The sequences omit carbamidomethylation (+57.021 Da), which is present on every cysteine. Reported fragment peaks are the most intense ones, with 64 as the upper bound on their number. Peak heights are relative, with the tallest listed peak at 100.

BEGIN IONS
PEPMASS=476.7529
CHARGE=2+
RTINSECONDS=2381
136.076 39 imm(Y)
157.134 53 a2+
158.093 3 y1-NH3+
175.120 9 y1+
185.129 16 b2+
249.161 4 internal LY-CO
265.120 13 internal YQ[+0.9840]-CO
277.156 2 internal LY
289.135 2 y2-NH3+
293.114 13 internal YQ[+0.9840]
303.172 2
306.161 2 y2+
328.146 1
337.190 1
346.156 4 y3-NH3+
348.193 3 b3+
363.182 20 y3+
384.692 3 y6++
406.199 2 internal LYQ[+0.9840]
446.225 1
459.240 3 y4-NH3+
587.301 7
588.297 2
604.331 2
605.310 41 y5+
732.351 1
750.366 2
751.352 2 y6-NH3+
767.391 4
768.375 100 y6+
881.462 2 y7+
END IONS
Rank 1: ALYQ[+0.9840]LGMR
How sure: 0.99
Mass error: +6.8 ppm
Intensity explained: 93%
From protein: Dipeptidase 1 (DPEP1, P16444)
Location: 155-162
Observed mass: 951.491 Da

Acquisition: Biological source: Homo sapiens. Protein digestion was performed with trypsin. Fragmentation: HCD.